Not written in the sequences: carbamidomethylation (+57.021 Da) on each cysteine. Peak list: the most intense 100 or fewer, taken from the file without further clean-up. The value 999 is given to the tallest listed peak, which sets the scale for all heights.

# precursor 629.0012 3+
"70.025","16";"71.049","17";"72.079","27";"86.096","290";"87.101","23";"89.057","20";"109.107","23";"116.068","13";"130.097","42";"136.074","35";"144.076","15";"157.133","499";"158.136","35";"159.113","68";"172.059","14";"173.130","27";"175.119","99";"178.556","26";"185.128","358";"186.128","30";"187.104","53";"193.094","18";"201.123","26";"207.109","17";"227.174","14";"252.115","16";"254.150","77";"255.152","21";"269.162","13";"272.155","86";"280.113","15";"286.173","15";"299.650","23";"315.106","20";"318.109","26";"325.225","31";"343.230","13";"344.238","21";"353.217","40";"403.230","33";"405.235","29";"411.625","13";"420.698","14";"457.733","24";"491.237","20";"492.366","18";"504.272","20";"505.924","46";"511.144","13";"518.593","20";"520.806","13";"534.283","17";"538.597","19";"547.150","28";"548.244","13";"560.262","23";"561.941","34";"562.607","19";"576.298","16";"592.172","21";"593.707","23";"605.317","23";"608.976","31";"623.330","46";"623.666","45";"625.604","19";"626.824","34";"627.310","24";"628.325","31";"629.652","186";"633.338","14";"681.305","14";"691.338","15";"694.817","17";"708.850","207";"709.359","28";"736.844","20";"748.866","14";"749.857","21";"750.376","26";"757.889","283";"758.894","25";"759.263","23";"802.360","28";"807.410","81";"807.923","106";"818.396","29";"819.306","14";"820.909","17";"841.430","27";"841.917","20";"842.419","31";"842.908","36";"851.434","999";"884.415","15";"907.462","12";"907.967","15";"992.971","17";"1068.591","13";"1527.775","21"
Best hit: ALSVVYWLLANETLDR with a sodium ion in place of a proton (+21.982 Da) (unlocalised) (strong, 90%)
Protein: Small ribosomal subunit protein uS2 (rps2P, I3R899); Protein positions: 230-245; Protein's organism: Haloferax mediterranei; Measured neutral mass: 1883.982 Da
Fragment annotation:
ion	m/z
y1	175.119
y3	403.230
y4	504.272
y7++	420.698
y10++	626.824
y12++	757.889
y13++	807.410
y15++	907.462
y15+++	605.317
b2	185.128
b3	272.155
y12-H2O++	748.866
y14-H2O++	841.917
y14-NH3++	842.419
b3-H2O	254.150
b4-H2O	353.217
a2	157.133
precursor-NH3+++	623.330
internal-LS-CO	173.130
internal-LS	201.123
internal-LL	227.174
immonium V	72.079
immonium L/I	86.096
immonium Y	136.074
a2 13C	158.136
b3-H2O 13C	255.152
precursor-NH3+++ 13C	623.666
y15++ 13C	907.967

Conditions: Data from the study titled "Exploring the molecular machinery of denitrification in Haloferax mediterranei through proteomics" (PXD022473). The origin of the sample is Haloferax mediterranei ATCC 33500. Sample details: strain: R-4 (ATCC 33500); material: membrane fraction (detergent micelles); genotype: wild type; treatment: anaerobic with 50 mM nitrate (denitrifying); time: 6 days anaerobic incubation; medium: 20% salt water with 0.5% yeast extract; extract: Triton X-100 solubilised membrane proteins; method: reversed-phase peptide LC, positive ESI QTOF, Auto MS/MS. Digestion was done with trypsin. Fragmentation used: CID.